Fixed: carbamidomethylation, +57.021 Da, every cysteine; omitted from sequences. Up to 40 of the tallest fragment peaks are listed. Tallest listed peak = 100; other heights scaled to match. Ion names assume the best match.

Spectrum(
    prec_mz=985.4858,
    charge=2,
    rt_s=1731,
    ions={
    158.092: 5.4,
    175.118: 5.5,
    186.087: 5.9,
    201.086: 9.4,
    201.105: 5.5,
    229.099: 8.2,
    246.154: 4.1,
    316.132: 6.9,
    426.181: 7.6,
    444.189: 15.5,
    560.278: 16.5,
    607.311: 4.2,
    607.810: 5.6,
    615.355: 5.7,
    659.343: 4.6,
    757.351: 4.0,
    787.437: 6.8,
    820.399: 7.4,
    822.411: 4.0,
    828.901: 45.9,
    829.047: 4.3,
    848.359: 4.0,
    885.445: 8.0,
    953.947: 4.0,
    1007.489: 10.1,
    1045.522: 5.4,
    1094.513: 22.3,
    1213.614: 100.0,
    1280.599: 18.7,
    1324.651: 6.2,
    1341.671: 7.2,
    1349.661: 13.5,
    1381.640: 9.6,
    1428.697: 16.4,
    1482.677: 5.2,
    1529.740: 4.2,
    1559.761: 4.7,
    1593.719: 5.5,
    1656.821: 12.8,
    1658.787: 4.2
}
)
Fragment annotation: 158.092 y(1)-NH3, 175.118 y(1), 186.087 internal AGG, 201.086 b(2), 201.105 internal PM-CO, 229.099 internal PM, 316.132 internal PMS, 444.189 internal PMSQ, 607.311 y(13)^2, 607.810 y(13)^2 iso1, 615.355 y(7), 757.351 b(7), 787.437 y(9), 828.901 y(17)^2, 885.445 y(18)^2, 1045.522 y(11), 1213.614 y(13), 1324.651 y(14)-NH3, 1341.671 y(14), 1428.697 y(15)
Proposed sequence: EALPMSQPAEETAGGGLGVR 99%
Mods: none
Elemental formula: C82H136N24O30S
Backbone bonds with an ion: 9 of 19
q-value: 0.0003
Observed mass: 1968.957 Da
Order not fixed by the main ion series: E1-A2, P4-M5, P8-A9, T12-A13, G14-V19

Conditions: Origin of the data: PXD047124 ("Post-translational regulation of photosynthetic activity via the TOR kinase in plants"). Sample: Nicotiana benthamiana. Sample details: material: leaf; treatment: biotin labelling; time: 2 h; extract: streptavidin enrichment of biotinylated proteins. Proteins were digested with trypsin. Instrument and fragmentation method: Q Exactive, HCD.